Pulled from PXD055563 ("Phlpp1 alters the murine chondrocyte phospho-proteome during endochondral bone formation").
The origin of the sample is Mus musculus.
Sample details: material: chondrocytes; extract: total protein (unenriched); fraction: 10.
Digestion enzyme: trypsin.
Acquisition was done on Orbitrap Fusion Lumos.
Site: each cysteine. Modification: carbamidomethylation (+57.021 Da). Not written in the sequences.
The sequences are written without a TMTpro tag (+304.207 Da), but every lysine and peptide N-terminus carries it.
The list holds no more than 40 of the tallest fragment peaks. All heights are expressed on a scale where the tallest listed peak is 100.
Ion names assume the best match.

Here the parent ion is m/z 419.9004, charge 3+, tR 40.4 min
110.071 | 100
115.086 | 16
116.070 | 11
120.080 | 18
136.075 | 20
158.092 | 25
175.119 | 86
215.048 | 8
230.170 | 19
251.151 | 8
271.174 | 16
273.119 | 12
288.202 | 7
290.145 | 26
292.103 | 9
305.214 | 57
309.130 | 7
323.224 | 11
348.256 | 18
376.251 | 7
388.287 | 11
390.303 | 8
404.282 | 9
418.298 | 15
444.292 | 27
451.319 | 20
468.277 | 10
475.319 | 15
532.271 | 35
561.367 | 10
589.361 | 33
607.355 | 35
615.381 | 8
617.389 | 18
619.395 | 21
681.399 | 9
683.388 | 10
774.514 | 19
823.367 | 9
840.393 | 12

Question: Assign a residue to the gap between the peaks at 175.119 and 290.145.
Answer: Observed difference: 115.026. Matching residue: aspartate (D). Residue mass: 115.027.

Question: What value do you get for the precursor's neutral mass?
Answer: The expression (m/z − 1.00728) × 3 evaluates to 1256.679 Da.

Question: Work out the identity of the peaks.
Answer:
| m/z | ion |
|---|---|
| 110.071 | immonium H |
| 175.119 | y1 |
| 305.214 | intact tag |
| 532.271 | y4 |
| 589.361 | b3 |
| 290.145 | y2 |
| 158.092 | y1-NH3 |
| 475.319 | b2 |
| 418.298 | b1 |
| 273.119 | y2-NH3 |
| 840.393 | y7 |
| 561.367 | a3 |
| 823.367 | y7-NH3 |
| 251.151 | internal HL |
| 390.303 | a1 |
| 309.130 | internal GNH |

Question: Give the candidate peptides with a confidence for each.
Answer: LGNHLEDR
How sure: 0.99